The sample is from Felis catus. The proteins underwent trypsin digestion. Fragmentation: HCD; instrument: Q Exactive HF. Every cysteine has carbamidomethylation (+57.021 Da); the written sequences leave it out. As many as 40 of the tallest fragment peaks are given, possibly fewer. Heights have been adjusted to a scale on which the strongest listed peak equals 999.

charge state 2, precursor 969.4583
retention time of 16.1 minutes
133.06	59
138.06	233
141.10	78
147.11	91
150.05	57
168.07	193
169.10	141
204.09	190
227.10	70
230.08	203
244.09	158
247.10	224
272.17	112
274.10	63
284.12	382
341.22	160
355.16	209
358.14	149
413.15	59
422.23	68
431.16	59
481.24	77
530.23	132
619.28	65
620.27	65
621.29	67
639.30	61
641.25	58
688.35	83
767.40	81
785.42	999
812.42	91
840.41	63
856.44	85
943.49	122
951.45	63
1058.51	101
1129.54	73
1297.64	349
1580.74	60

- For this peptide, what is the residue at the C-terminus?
  Lysine, K.

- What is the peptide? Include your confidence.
  GGDQPADPAADSAPPSQASAK - confident

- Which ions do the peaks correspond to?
  141.10 is int(PA-CO) | 147.11 is y1 | 169.10 is int(PA) | 230.08 is b3 | 244.09 is int(DQ) | 274.10 is int(ADS) | 284.12 is int(PAD) | 355.16 is int(ADPA) | 358.14 is b4 | 481.24 is int(PPSQA) | 641.25 is b7 | 688.35 is y7 | 767.40 is y8-H2O | 785.42 is y8 | 856.44 is y9 | 943.49 is y10 | 1058.51 is y11 | 1129.54 is y12 | 1297.64 is y14 | 1580.74 is y17